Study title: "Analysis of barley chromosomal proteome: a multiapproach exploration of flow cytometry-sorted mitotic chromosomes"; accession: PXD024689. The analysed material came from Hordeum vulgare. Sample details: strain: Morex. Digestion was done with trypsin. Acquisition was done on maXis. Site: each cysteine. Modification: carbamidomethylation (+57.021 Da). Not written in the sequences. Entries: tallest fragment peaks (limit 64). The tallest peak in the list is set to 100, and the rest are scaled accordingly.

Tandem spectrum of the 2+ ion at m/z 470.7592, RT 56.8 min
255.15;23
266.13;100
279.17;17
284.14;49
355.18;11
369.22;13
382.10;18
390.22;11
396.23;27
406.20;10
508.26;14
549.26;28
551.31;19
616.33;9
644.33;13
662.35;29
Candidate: HQPWLIF
Estimated probability: 85%
Chemical formula: C48H65N11O9
Matched intensity: 60%
Backbone bonds with an ion: 3 of 6
Protein match: Nucleotide pyrophosphatase/phosphodiesterase (Fragments) (npp, Q687E1)
Organism: Hordeum vulgare
Specificity: one end was not made by the enzyme
Fragment assignments:
266.13  b2
284.14  int PW
662.35  b5
549.26  b4
279.17  y2
644.33  b5-H2O